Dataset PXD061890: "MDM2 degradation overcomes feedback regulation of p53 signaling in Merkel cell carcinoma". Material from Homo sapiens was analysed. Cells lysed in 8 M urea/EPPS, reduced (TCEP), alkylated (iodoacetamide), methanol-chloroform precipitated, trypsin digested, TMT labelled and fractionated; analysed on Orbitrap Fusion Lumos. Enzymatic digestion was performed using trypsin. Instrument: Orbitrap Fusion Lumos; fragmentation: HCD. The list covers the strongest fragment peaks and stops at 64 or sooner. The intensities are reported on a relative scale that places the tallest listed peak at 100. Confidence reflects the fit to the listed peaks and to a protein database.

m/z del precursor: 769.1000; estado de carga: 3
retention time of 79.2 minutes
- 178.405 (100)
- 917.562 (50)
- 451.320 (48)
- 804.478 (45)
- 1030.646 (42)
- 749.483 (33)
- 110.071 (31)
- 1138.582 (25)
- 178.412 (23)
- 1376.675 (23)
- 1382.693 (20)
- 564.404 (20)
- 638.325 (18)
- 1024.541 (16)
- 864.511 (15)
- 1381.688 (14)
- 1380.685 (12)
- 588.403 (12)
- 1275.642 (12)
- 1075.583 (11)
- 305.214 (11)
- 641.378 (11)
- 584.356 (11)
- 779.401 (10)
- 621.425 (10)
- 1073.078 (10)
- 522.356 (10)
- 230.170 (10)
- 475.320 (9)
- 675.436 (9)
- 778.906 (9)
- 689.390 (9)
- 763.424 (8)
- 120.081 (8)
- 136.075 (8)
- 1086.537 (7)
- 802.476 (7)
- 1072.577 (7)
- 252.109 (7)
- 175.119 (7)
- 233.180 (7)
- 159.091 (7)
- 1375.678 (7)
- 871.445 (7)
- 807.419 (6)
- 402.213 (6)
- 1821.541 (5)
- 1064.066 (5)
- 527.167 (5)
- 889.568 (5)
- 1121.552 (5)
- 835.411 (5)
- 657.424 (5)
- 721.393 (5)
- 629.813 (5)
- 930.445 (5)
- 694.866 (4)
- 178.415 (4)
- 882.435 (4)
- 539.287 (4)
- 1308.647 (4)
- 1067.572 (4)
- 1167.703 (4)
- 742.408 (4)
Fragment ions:
ion	m/z
y(1) +K[TMTpro]	451.320
y(2) +L	564.404
y(4) +GQ	749.483
y(5) +D	864.511
y(6) +C[Carbamidomethyl]	1024.541
y(7) +N	1138.582
y(8) +H	1275.642
y(8)^2+	638.325
y(9)^2+ +L	694.866
b(2) +[TMTpro]-GL	475.320
b(3) +L	588.403
b(4) +S	675.436
b(5) +E	804.478
b(6) +L	917.562
b(7) +L	1030.646
b(8) +H	1167.703
b(8)^2+	584.356
b(9)^2+ +N	641.378
b(10)^2+ +C[Carbamidomethyl]	721.393
b(11)^2+ +D	778.906
b(12)^2+ +G	807.419
b(13)^2+ +Q	871.445
y(7)-17	1121.552
y(8)-17^2+	629.813
y(10)-18^2+	742.408
b(4)-18	657.424
a(6)	889.568
precursor-17^3+	763.424
internal-HN	252.109
internal-HNC[Carbamidomethyl]D	527.167
immonium H	110.071
whole tag	305.214
b(11)^2+ isotope	779.401
Candidate sequences:
1. [TMTpro]-GLLSELLHNC[Carbamidomethyl]DGQLK[TMTpro] 99%
Monoisotopic mass: 2304.2757 Da | Mass error: +1.1 ppm | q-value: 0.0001 | Source protein: Replication factor C subunit 3 (RFC3, P40938) | Location: 294-308 | Protein's organism: Homo sapiens | Precursor neutral mass: 2304.278 Da